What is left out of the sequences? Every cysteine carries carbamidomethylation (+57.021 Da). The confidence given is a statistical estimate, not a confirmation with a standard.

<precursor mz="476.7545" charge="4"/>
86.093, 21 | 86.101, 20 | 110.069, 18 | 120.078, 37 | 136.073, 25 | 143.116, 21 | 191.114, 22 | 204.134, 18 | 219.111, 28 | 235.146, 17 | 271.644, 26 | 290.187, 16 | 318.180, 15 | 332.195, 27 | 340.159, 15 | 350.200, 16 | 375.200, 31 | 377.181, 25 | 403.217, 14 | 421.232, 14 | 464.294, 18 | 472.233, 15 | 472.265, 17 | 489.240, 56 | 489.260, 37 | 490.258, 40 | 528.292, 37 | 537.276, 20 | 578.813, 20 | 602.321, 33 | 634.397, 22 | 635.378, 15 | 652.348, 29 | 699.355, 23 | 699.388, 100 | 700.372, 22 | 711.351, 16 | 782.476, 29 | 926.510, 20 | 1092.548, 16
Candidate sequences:
1. AFLASPEYVNLPINGNGK	99%
Mods: none
Monoisotopic mass: 1902.9840 Da
Bonds covered: 11 of 17
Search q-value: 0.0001
From protein: Glutathione S-transferase P (GSTP1, P09211)
Protein positions: 192-209
Species: Homo sapiens
Precursor neutral mass: 1902.989 Da
Order not fixed by the main ion series: A1-F2, A4-S5, P6-V9, G17-K18
Ion assignments:
| m/z | ion |
|---|---|
| 120.078 | Imm-F |
| 136.073 | Imm-Y |
| 191.114 | a2 |
| 204.134 | y2 |
| 219.111 | b2 |
| 318.180 | y3 |
| 332.195 | b3 |
| 350.200 | y7²⁺ |
| 375.200 | y4 |
| 377.181 | int. YVN |
| 489.240 | y5 |
| 490.258 | b5 |
| 602.321 | y6 |
| 699.355 | y13-NH3²⁺ |
| 699.388 | y7 |
| 926.510 | y9 |
| 1092.548 | b10 |

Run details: The biological source of the sample is Homo sapiens. Recorded for this sample: material: induced pluripotent stem cells; strain: 32R1-P32. Protease: trypsin. These spectra were measured on TripleTOF 5600.